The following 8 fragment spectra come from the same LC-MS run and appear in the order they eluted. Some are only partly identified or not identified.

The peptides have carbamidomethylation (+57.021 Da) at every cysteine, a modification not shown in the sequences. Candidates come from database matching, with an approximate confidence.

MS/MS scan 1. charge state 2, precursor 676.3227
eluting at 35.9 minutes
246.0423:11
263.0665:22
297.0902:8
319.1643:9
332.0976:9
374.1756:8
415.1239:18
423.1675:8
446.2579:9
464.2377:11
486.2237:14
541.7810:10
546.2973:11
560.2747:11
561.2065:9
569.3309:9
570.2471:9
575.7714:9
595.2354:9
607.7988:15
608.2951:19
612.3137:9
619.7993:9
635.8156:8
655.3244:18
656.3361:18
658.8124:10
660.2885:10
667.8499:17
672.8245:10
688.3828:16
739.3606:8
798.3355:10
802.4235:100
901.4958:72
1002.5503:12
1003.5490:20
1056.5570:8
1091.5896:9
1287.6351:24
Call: M[+15.9949]DSTVNEIEAVK
How sure: very high, 99%
Competing matches: none close
Calculated mass: 1350.6337 Da; Cleavages seen: 6 of 11; Neutral mass: 1350.631 Da
Fragment ions:
246.0423:11 ?
263.0665:22 b2
297.0902:8 ?
319.1643:9 ?
332.0976:9 ?
374.1756:8 ?
415.1239:18 ?
423.1675:8 ?
446.2579:9 y4
464.2377:11 ?
486.2237:14 ?
541.7810:10 ?
546.2973:11 ?
560.2747:11 ?
561.2065:9 ?
569.3309:9 ?
570.2471:9 ?
575.7714:9 ?
595.2354:9 ?
607.7988:15 ?
608.2951:19 ?
612.3137:9 ?
619.7993:9 ?
635.8156:8 ?
655.3244:18 ?
656.3361:18 ?
658.8124:10 ?
660.2885:10 ?
667.8499:17 ?
672.8245:10 ?
688.3828:16 y6
739.3606:8 ?
798.3355:10 ?
802.4235:100 y7
901.4958:72 y8
1002.5503:12 y9
1003.5490:20 ?
1056.5570:8 ?
1091.5896:9 ?
1287.6351:24 ?

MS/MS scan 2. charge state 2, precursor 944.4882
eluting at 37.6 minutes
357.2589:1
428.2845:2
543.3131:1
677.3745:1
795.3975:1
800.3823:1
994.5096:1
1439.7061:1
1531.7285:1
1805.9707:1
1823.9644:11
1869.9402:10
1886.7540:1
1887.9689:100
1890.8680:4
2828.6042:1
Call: HLVVNNVAM[+15.9949]VHDDAPLK
How sure: high, 90%
Competing matches: none close
Calculated mass: 1886.9673 Da; Cleavages seen: 7 of 16; Neutral mass: 1886.962 Da
Fragment ions:
357.2589:1 ?
428.2845:2 y4
543.3131:1 y5
677.3745:1 b6
795.3975:1 y7
800.3823:1 ?
994.5096:1 b9
1439.7061:1 y13
1531.7285:1 b14
1805.9707:1 ?
1823.9644:11 ?
1869.9402:10 ?
1886.7540:1 ?
1887.9689:100 precursor
1890.8680:4 ?
2828.6042:1 ?

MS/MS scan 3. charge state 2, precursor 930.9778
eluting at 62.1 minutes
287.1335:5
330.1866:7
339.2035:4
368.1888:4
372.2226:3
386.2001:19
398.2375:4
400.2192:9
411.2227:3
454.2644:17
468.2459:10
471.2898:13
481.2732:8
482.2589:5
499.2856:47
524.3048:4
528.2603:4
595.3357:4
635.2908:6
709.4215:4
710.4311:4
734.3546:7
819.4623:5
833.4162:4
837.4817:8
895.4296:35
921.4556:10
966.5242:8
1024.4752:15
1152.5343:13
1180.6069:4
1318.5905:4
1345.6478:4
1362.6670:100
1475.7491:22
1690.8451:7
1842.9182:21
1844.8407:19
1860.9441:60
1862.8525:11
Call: SSKPVPIQEEKQGFMR
How sure: high, 85%
Competing matches: none close
Calculated mass: 1859.9564 Da; Cleavages seen: 5 of 15; Neutral mass: 1859.941 Da
Fragment ions:
287.1335:5 ?
330.1866:7 ?
339.2035:4 internal PIQ
368.1888:4 internal EKQ-H2O
372.2226:3 a4
386.2001:19 internal EKQ
398.2375:4 ?
400.2192:9 b4
411.2227:3 ?
454.2644:17 ?
468.2459:10 internal PIQE
471.2898:13 a5
481.2732:8 b5-H2O
482.2589:5 b5-NH3
499.2856:47 b5
524.3048:4 ?
528.2603:4 ?
595.3357:4 ?
635.2908:6 ?
709.4215:4 b7
710.4311:4 ?
734.3546:7 ?
819.4623:5 b8-H2O
833.4162:4 ?
837.4817:8 b8
895.4296:35 y7
921.4556:10 ?
966.5242:8 b9
1024.4752:15 y8
1152.5343:13 y9
1180.6069:4 ?
1318.5905:4 ?
1345.6478:4 y11-NH3
1362.6670:100 y11
1475.7491:22 ?
1690.8451:7 ?
1842.9182:21 ?
1844.8407:19 ?
1860.9441:60 ?
1862.8525:11 ?

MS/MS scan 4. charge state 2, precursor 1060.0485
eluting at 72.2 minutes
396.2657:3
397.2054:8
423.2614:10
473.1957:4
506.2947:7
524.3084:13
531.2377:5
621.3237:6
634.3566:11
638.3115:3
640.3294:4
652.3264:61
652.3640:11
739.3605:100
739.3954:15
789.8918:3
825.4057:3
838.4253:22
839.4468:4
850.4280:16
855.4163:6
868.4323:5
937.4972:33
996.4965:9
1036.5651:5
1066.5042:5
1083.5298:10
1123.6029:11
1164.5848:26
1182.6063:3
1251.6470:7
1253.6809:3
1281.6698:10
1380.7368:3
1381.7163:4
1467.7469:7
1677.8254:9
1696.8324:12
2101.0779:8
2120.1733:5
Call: WTGDPGVKILVDVSM[+15.9949]SRSR
How sure: low, 60%
Competing matches: none close
Neutral mass: 2118.082 Da
Fragment ions:
396.2657:3 ?
397.2054:8 ?
423.2614:10 ?
473.1957:4 ?
506.2947:7 ?
524.3084:13 ?
531.2377:5 ?
621.3237:6 ?
634.3566:11 ?
638.3115:3 ?
640.3294:4 ?
652.3264:61 y5
652.3640:11 ?
739.3605:100 y6
739.3954:15 ?
789.8918:3 ?
825.4057:3 ?
838.4253:22 y7
839.4468:4 ?
850.4280:16 ?
855.4163:6 ?
868.4323:5 ?
937.4972:33 b9-NH3
996.4965:9 ?
1036.5651:5 ?
1066.5042:5 ?
1083.5298:10 ?
1123.6029:11 ?
1164.5848:26 ?
1182.6063:3 ?
1251.6470:7 ?
1253.6809:3 ?
1281.6698:10 b12
1380.7368:3 b13
1381.7163:4 ?
1467.7469:7 ?
1677.8254:9 ?
1696.8324:12 ?
2101.0779:8 ?
2120.1733:5 ?

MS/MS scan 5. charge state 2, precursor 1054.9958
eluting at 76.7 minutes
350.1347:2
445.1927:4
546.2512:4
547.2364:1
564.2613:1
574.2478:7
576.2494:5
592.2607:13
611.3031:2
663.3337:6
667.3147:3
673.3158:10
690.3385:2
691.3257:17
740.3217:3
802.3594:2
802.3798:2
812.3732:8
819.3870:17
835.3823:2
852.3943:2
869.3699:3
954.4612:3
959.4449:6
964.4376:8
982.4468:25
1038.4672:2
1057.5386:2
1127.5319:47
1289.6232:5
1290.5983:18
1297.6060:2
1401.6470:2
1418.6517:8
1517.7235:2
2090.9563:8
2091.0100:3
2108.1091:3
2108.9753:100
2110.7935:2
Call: ELSDFVQYPAFASGGEYTK
How sure: high, 90%
Competing matches: none close
Calculated mass: 2107.9739 Da; Cleavages seen: 7 of 18; Neutral mass: 2107.977 Da
Fragment ions:
350.1347:2 internal SDF
445.1927:4 b4
546.2512:4 ?
547.2364:1 ?
564.2613:1 a5
574.2478:7 b5-H2O
576.2494:5 ?
592.2607:13 b5
611.3031:2 ?
663.3337:6 a6
667.3147:3 ?
673.3158:10 b6-H2O
690.3385:2 ?
691.3257:17 b6
740.3217:3 ?
802.3594:2 b7-NH3
802.3798:2 ?
812.3732:8 y8
819.3870:17 b7
835.3823:2 ?
852.3943:2 ?
869.3699:3 ?
954.4612:3 ?
959.4449:6 y9
964.4376:8 b8-H2O
982.4468:25 b8
1038.4672:2 ?
1057.5386:2 ?
1127.5319:47 y11
1289.6232:5 ?
1290.5983:18 y12
1297.6060:2 b11
1401.6470:2 ?
1418.6517:8 y13
1517.7235:2 y14
2090.9563:8 ?
2091.0100:3 ?
2108.1091:3 ?
2108.9753:100 precursor
2110.7935:2 ?

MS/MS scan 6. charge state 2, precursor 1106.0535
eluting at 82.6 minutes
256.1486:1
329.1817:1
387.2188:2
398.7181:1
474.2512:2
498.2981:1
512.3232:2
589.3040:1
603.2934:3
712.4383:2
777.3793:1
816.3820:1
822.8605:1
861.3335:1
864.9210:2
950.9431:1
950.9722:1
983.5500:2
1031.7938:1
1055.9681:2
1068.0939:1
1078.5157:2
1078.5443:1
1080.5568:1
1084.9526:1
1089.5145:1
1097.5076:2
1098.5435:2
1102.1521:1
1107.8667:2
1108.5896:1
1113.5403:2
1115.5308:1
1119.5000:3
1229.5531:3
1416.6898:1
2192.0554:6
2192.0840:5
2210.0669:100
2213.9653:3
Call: VLVWLTDGVDPGEVQEPMAR
How sure: high, 90%
Competing matches: none close
Calculated mass: 2210.1042 Da; Cleavages seen: 6 of 19; Neutral mass: 2210.092 Da
Fragment ions:
256.1486:1 ?
329.1817:1 ?
387.2188:2 ?
398.7181:1 ?
474.2512:2 y4
498.2981:1 b4
512.3232:2 ?
589.3040:1 ?
603.2934:3 y5
712.4383:2 b6
777.3793:1 ?
816.3820:1 ?
822.8605:1 ?
861.3335:1 ?
864.9210:2 ?
950.9431:1 ?
950.9722:1 ?
983.5500:2 b9
1031.7938:1 ?
1055.9681:2 ?
1068.0939:1 ?
1078.5157:2 ?
1078.5443:1 ?
1080.5568:1 b10-H2O
1084.9526:1 ?
1089.5145:1 ?
1097.5076:2 ?
1098.5435:2 ?
1102.1521:1 ?
1107.8667:2 ?
1108.5896:1 ?
1113.5403:2 y10
1115.5308:1 ?
1119.5000:3 ?
1229.5531:3 ?
1416.6898:1 ?
2192.0554:6 ?
2192.0840:5 ?
2210.0669:100 ?
2213.9653:3 ?

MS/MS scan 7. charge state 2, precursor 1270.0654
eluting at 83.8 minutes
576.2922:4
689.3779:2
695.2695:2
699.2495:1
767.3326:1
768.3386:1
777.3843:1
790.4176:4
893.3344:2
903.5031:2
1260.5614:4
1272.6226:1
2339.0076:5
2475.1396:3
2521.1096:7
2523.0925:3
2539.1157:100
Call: SIFGM[+15.9949]SQCTSDSDGFLTIGCLAR
How sure: high, 90%
Competing matches: none close
Calculated mass: 2538.1189 Da; Cleavages seen: 6 of 22; Neutral mass: 2538.116 Da
Fragment ions:
576.2922:4 y5
689.3779:2 y6
695.2695:2 ?
699.2495:1 ?
767.3326:1 b7
768.3386:1 ?
777.3843:1 ?
790.4176:4 y7
893.3344:2 ?
903.5031:2 y8
1260.5614:4 ?
1272.6226:1 ?
2339.0076:5 y21
2475.1396:3 ?
2521.1096:7 ?
2523.0925:3 ?
2539.1157:100 precursor

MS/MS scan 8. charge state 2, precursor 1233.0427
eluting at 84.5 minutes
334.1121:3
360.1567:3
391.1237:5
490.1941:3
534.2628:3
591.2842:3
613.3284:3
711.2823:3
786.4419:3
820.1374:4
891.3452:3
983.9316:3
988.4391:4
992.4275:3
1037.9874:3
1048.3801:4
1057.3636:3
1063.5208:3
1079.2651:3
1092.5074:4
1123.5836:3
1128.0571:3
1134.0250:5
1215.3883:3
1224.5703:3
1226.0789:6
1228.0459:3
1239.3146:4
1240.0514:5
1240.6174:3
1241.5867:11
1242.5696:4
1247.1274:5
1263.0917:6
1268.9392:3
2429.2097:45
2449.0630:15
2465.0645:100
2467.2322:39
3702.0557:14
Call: DSMGVFTDAGLMFESNTAGGTNSR
How sure: low, 60%
Competing matches: none close
Neutral mass: 2464.071 Da
Fragment ions:
334.1121:3 b3
360.1567:3 ?
391.1237:5 b4
490.1941:3 b5
534.2628:3 y5
591.2842:3 y6
613.3284:3 ?
711.2823:3 ?
786.4419:3 ?
820.1374:4 ?
891.3452:3 ?
983.9316:3 ?
988.4391:4 y19^2
992.4275:3 ?
1037.9874:3 y20^2
1048.3801:4 ?
1057.3636:3 ?
1063.5208:3 ?
1079.2651:3 ?
1092.5074:4 ?
1123.5836:3 ?
1128.0571:3 ?
1134.0250:5 ?
1215.3883:3 ?
1224.5703:3 ?
1226.0789:6 ?
1228.0459:3 ?
1239.3146:4 ?
1240.0514:5 ?
1240.6174:3 ?
1241.5867:11 ?
1242.5696:4 ?
1247.1274:5 ?
1263.0917:6 ?
1268.9392:3 ?
2429.2097:45 ?
2449.0630:15 ?
2465.0645:100 precursor
2467.2322:39 ?
3702.0557:14 ?

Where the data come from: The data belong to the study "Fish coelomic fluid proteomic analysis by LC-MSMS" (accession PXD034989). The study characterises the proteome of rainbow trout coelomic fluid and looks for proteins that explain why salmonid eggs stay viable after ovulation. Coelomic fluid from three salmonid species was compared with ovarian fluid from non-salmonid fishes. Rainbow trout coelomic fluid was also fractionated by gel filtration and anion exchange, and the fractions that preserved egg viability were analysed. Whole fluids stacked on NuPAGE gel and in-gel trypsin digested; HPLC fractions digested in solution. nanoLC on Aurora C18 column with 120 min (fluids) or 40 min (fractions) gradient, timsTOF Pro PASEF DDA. Proteolytic enzyme: trypsin. Analysis was carried out on timsTOF Pro.